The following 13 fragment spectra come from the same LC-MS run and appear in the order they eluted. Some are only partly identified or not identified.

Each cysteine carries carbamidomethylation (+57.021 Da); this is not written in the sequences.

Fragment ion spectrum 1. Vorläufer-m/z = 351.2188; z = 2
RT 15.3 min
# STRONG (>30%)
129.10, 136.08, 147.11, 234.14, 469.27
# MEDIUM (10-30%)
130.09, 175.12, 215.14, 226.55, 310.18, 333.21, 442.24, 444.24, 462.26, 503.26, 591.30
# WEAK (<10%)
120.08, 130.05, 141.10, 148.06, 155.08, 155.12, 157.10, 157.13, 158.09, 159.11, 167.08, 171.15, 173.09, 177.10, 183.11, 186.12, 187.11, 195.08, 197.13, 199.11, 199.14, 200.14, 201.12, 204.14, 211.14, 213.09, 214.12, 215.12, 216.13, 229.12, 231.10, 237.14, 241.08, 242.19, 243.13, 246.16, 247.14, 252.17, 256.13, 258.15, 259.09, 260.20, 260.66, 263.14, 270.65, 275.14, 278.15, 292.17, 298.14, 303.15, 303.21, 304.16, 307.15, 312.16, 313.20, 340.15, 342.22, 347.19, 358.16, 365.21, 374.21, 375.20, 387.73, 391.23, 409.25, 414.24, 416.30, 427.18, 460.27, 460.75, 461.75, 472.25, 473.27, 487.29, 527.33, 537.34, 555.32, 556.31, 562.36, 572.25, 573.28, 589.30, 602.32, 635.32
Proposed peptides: no peptide assigned
Measured neutral mass: 700.423 Da

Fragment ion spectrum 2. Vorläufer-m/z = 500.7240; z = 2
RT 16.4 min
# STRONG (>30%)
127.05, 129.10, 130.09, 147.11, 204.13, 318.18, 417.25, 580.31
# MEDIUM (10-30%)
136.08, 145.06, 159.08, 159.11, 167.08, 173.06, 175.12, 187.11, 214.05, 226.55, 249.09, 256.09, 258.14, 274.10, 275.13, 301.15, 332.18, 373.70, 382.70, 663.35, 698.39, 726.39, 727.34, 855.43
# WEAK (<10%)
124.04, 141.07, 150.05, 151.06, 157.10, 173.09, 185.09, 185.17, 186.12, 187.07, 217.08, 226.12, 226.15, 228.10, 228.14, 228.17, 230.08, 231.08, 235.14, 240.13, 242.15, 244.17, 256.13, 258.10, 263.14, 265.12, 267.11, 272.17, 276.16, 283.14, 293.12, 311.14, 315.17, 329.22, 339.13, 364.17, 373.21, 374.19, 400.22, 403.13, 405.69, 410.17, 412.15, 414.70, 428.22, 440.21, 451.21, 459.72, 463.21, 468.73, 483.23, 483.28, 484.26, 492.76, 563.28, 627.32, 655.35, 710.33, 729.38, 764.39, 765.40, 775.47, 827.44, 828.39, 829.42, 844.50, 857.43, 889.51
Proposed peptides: unknown
Measured neutral mass: 999.433 Da

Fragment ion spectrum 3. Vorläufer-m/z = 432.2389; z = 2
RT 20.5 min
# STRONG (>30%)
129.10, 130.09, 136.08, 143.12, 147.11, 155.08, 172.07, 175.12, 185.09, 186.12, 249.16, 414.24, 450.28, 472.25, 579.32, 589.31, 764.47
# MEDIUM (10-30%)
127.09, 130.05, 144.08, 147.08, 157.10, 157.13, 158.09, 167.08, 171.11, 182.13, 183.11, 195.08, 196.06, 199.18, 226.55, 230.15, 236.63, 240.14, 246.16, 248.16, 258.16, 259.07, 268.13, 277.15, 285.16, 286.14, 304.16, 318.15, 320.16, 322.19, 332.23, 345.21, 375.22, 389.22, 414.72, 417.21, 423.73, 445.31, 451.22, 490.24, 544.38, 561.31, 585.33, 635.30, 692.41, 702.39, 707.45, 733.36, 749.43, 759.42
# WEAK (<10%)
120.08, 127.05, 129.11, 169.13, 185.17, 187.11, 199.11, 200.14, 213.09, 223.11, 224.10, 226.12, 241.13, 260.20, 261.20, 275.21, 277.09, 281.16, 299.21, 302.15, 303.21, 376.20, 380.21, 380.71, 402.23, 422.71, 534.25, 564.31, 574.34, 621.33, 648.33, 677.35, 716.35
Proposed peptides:
1. NGIEFRK - very likely
Modified residues: none; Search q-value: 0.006; Species: Fervidobacterium pennivorans; Measured neutral mass: 862.463 Da; Order not fixed by the main ion series: none
Peak assignments: {"immonium F": 120.08, "y1-H2O+": 129.10, "immonium R": 129.11, "y1-NH3+": 130.09, "a2+": 144.08, "y1+": 147.11, "b2+": 172.07, "b3-NH3+": 268.13, "y4-H2O++": 281.16, "b3+": 285.16, "y2+": 303.21, "y6++": 375.22, "prec-NH3++": 423.73, "y3+": 450.28, "y4-H2O+": 561.31, "y4+": 579.32, "y5+": 692.41, "y6+": 749.43}

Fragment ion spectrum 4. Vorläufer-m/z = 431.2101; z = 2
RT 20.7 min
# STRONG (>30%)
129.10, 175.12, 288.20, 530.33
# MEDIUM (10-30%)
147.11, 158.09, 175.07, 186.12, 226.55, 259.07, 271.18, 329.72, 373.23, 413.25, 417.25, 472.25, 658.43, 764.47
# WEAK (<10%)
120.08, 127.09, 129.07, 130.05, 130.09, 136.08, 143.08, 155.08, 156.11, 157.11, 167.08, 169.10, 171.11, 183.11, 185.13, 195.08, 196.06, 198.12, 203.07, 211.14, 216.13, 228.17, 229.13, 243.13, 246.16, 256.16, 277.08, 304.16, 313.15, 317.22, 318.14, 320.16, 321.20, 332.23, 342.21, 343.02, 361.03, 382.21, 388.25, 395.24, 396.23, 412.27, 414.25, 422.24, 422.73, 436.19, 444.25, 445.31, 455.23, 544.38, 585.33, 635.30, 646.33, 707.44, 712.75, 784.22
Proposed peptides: no confident match
Measured neutral mass: 860.406 Da

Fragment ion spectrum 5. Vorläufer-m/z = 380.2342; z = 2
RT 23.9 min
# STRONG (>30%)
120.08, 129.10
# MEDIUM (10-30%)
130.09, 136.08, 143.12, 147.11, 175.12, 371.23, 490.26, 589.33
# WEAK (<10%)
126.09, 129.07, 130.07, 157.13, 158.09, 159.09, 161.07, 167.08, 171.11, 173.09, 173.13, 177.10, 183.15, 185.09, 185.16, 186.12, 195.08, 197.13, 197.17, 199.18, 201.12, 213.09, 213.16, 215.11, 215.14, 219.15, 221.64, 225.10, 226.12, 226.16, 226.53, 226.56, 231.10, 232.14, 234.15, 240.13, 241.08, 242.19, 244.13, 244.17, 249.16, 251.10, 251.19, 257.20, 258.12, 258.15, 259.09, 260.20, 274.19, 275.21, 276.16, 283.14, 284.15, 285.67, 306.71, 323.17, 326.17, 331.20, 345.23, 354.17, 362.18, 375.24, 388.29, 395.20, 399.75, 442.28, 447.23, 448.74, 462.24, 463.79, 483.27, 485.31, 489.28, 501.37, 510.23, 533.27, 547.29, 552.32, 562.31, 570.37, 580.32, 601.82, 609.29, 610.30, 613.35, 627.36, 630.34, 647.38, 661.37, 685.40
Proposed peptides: no reliable match
Measured neutral mass: 758.454 Da

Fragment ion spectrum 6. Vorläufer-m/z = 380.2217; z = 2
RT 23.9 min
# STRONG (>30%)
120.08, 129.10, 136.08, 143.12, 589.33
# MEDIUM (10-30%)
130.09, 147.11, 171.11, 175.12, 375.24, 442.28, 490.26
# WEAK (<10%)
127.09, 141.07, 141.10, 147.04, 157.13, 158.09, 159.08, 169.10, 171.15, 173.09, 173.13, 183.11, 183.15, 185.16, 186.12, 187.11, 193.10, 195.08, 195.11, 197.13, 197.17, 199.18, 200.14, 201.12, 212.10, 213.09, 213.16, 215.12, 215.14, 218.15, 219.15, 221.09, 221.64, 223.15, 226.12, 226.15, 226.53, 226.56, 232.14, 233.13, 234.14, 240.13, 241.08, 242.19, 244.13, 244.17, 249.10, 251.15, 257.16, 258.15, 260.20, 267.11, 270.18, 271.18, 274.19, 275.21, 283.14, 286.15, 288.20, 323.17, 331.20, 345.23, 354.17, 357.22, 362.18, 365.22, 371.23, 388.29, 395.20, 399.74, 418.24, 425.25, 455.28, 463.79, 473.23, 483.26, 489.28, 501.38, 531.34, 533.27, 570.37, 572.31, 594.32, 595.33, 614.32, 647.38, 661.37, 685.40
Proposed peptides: unassigned
Measured neutral mass: 758.429 Da

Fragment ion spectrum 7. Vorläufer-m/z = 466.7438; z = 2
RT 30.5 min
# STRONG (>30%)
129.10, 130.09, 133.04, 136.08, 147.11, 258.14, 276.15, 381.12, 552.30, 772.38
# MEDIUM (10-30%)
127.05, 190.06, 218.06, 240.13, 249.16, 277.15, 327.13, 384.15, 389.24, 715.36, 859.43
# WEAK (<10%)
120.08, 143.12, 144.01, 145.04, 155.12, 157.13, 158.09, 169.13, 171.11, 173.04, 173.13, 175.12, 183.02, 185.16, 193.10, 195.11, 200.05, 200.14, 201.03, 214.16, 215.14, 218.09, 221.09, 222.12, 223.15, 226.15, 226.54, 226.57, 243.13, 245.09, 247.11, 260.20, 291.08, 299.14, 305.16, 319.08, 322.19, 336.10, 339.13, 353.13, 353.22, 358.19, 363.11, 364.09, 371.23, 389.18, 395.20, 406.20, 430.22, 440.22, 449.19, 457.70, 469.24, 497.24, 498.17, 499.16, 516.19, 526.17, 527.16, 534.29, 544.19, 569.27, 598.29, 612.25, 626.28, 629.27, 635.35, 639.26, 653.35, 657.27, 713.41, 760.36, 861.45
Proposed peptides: not identified
Measured neutral mass: 931.473 Da
Seems to contain ions of: CGYYLEK (2+), giving y1+ 147.11, b2+ 218.06, y2+ 276.15, b3+ 381.12, y3+ 389.24, b4+ 544.19, y4+ 552.30, b5+ 657.27, y5+ 715.36, y6+ 772.38

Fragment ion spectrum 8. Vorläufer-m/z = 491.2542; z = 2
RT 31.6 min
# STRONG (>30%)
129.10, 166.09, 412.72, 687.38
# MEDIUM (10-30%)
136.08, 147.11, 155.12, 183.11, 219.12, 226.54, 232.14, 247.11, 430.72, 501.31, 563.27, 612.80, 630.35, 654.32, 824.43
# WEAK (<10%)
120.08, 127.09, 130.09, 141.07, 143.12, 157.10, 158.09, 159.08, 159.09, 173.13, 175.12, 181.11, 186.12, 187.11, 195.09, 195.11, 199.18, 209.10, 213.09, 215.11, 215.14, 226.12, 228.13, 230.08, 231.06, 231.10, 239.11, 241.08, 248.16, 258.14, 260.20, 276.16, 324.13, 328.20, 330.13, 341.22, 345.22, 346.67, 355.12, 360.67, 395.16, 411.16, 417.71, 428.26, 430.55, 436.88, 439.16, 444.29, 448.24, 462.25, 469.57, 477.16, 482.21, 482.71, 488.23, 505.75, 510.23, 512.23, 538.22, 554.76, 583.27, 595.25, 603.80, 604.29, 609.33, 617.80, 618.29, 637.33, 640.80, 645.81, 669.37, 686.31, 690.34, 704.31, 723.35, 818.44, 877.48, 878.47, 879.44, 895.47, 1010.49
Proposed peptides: unknown
Measured neutral mass: 980.494 Da

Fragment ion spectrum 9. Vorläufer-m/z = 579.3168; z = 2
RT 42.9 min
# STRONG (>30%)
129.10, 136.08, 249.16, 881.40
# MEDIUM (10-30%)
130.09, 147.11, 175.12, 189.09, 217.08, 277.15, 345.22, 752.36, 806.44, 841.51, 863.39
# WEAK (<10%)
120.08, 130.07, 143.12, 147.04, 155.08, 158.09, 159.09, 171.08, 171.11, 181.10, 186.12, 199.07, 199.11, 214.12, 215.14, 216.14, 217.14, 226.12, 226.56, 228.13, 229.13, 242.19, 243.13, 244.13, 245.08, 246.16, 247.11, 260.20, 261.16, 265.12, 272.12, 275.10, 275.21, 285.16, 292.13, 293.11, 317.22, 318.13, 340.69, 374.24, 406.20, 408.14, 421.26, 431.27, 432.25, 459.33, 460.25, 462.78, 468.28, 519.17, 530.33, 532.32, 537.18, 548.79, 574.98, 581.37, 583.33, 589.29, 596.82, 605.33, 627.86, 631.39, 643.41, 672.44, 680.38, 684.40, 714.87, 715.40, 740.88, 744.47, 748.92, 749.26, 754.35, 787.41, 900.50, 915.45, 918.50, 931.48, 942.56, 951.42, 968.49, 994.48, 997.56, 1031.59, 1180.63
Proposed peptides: no confident match
Measured neutral mass: 1156.619 Da
Seems to contain ions of: YIEYEDVAR (2+), giving y1+ 175.12, y2+ 246.16, b2+ 277.15, y3+ 345.22, b3+ 406.20, y4+ 460.25, y5+ 589.29, y6+ 752.36, y7+ 881.40, y8+ 994.48

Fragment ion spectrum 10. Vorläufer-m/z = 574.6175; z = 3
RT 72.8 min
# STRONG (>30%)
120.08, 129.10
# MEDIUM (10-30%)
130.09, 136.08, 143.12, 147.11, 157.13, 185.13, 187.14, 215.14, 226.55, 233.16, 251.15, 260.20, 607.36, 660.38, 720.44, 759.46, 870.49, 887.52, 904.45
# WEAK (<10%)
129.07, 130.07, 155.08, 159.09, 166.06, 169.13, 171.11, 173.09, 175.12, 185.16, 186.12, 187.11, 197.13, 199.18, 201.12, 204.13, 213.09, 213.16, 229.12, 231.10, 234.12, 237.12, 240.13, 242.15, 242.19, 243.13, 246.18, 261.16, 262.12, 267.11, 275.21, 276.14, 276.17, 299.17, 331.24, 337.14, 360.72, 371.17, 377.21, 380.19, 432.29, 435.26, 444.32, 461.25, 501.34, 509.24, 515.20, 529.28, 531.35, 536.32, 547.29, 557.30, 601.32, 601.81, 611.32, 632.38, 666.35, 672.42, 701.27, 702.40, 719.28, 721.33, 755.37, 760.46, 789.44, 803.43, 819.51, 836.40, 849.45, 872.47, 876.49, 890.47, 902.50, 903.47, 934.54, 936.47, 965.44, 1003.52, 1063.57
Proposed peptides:
1. ECKDWITEEVATLK - very likely
Modified residues: only the fixed ones; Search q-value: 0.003; Species: Fervidobacterium pennivorans; Measured neutral mass: 1720.831 Da; Order not fixed by the main ion series: E1-W5, A11-T12
Peak assignments: {"y1-H2O+": 129.10, "y1-NH3+": 130.09, "y1+": 147.11, "immonium W": 159.09, "y2-H2O+": 242.19, "y2+": 260.20, "y4+": 432.29, "b4-H2O+": 515.20, "y5+": 531.35, "y6+": 660.38, "b5-H2O+": 701.27, "b5+": 719.28, "y7+": 789.44, "y8-H2O+": 872.47, "y8+": 890.47}
Probable second peptide in the scan: KYGPTIEDVLANFKK (3+), giving y2+ 275.21, y4+ 536.32, b5+ 547.29, y6+ 720.44, y7+ 819.51, b8+ 904.45, y8+ 934.54, b9+ 1003.52, y9+ 1063.57

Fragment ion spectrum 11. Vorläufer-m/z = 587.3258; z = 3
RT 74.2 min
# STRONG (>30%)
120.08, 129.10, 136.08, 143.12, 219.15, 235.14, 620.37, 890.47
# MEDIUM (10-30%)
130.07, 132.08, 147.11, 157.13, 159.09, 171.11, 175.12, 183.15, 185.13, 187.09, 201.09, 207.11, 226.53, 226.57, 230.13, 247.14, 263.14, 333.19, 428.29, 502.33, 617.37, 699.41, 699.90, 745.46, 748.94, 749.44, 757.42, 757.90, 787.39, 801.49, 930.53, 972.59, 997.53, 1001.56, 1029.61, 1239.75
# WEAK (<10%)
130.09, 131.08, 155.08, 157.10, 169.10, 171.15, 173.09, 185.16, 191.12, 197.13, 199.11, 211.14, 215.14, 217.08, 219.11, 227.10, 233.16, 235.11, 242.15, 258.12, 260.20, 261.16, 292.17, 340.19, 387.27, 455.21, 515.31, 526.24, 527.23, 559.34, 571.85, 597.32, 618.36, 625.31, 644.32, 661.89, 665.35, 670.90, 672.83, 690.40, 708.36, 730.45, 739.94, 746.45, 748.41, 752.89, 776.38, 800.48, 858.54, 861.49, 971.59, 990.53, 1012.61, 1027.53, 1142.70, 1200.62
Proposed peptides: unassigned
Measured neutral mass: 1758.956 Da

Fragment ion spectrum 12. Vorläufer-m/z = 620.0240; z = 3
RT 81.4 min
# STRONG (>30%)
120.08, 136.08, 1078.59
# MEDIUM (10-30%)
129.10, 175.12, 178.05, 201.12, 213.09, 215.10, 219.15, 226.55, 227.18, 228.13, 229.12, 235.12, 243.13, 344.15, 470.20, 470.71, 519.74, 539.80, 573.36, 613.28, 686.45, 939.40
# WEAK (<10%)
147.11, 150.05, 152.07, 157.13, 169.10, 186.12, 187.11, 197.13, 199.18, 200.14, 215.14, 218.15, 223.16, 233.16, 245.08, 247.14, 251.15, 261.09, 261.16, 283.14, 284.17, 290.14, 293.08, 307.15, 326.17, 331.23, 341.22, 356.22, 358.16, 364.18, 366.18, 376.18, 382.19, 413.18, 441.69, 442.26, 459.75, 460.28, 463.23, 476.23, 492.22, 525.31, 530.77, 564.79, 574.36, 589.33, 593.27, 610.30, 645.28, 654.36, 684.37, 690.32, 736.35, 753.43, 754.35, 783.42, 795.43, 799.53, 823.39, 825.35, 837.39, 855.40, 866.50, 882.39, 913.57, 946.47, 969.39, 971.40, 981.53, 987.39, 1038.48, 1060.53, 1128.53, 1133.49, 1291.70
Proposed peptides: not identified
Measured neutral mass: 1857.050 Da
Seems to contain ions of: VDEILNVPDLVEIQHK (3+), giving y1+ 147.11, b2+ 215.10, y2+ 284.17, b3+ 344.15, y4+ 525.31, y5+ 654.36, y6+ 753.43, b7+ 783.42, y7+ 866.50, y8+ 981.53, y9+ 1078.59, y11+ 1291.70

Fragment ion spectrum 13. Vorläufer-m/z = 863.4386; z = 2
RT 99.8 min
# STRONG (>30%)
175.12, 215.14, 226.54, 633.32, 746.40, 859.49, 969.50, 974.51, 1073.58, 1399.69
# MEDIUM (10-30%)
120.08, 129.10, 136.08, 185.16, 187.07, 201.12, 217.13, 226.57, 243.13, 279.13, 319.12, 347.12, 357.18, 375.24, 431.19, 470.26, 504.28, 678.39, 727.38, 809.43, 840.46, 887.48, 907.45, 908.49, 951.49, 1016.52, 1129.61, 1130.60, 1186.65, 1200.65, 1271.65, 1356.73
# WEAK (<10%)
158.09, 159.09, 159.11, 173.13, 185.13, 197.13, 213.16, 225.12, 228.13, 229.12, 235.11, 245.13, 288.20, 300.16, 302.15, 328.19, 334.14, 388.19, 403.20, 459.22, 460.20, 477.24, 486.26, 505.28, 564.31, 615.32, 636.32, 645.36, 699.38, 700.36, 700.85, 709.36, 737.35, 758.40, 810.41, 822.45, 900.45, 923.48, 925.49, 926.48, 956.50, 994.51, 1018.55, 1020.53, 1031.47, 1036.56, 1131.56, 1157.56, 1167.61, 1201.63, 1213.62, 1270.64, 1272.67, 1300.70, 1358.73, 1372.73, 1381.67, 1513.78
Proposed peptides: unidentified
Measured neutral mass: 1724.863 Da
Seems to contain ions of: ELYALHIEPFGELVDILEESLR (3+), giving y1+ 175.12, b2+ 243.13, y2+ 288.20, y3+ 375.24, b4+ 477.24, y4+ 504.28, y5+ 633.32, b6+ 727.38, y6+ 746.40, b7+ 840.46, y7+ 859.49, b8+ 969.50, y8+ 974.51, y9+ 1073.58, b10+ 1213.62, b11+ 1270.64, y12+ 1372.73, b12+ 1399.69

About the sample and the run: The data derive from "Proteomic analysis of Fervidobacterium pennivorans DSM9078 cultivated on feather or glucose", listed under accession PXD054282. In terms of species, the sample is from Fervidobacterium pennivorans DSM 9078. The study asks which enzymes the thermophilic anaerobe Fervidobacterium pennivorans DSM 9078 uses to degrade chicken feather keratin. Cells were grown with feather or glucose as the sole carbon source, and both the cellular proteome and the exoproteome were analysed by label-free shotgun proteomics. The sample: strain: DSM 9078; genome: CP003260. Protease for the digest: trypsin. The mass spectrometer used for acquisition was Orbitrap Exploris 480.